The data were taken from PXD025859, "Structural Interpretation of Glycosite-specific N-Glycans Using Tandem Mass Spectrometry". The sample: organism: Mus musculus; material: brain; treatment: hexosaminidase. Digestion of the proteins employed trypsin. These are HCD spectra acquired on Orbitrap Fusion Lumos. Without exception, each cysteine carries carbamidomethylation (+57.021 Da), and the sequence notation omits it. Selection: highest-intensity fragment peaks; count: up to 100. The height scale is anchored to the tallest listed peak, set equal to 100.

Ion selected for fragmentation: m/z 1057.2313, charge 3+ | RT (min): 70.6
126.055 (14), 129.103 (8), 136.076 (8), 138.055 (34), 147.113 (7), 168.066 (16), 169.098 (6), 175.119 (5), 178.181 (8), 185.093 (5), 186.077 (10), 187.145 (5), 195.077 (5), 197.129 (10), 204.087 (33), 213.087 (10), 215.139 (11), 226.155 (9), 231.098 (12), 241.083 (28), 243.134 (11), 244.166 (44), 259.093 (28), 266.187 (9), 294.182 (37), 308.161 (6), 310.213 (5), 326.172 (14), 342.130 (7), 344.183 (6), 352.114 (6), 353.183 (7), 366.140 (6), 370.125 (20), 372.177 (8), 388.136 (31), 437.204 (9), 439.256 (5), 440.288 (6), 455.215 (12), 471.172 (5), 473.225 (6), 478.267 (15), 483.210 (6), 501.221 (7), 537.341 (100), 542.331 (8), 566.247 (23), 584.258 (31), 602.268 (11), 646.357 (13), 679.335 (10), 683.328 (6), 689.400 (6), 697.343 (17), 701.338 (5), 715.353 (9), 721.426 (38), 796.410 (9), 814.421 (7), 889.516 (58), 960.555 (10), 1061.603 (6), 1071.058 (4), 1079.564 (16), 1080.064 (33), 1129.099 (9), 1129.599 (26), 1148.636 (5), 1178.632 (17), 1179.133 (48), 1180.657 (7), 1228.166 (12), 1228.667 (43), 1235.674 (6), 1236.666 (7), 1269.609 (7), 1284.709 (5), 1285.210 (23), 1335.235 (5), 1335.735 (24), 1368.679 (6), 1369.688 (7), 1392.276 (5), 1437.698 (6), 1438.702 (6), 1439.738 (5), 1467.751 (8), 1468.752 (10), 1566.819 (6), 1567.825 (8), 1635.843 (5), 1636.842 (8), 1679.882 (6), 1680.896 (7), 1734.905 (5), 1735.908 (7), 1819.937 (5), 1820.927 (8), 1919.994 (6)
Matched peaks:
129.103	y(1)-H2O
147.113	y(1)
169.098	int(AP)
185.093	int(PS)
187.145	int(LT-CO)
197.129	int(VP)
215.139	int(LT)
226.155	y(2)-H2O
231.098	a(2)
241.083	b(2)-H2O
243.134	int(EL)
244.166	y(2)
259.093	b(2)
294.182	int(PPV)
326.172	int(ELT-H2O)
344.183	int(ELT)
353.183	int(PAPS)
370.125	b(3)-H2O
372.177	int(EEL)
388.136	b(3)
440.288	y(4)
473.225	a(4)
478.267	int(PSPPV)
483.210	b(4)-H2O
501.221	b(4)
537.341	y(5)
584.258	b(5)-H2O
602.268	b(5)
697.343	b(6)-H2O
715.353	b(6)
721.426	y(7)
796.410	b(7)-H2O
814.421	b(7)
889.516	y(9)
960.555	y(10)
1061.603	y(11)
1071.058	y(22)-NH3++
1079.564	y(22)++
1080.064	y(22)++ iso1
1129.099	y(23)++
1148.636	y(12)
1178.632	y(24)++
1228.166	y(25)++
1235.674	y(13)
1284.709	y(26)++
1335.235	y(27)++
Peptide: EEELTLVVVPRPEGVGTESSTAPAPSPPVPK
Match probability: 0.99
PTMs: none
Monoisotopic mass: 3168.6554 Da
Mass error: +5.2 ppm
Backbone bonds with an ion: 18 of 30
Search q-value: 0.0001
From protein: Capping protein inhibiting regulator of actin like (Cracdl, E9Q3M9)
Residues: 687-717
Protein's organism: Mus musculus
Measured neutral mass: 3168.672 Da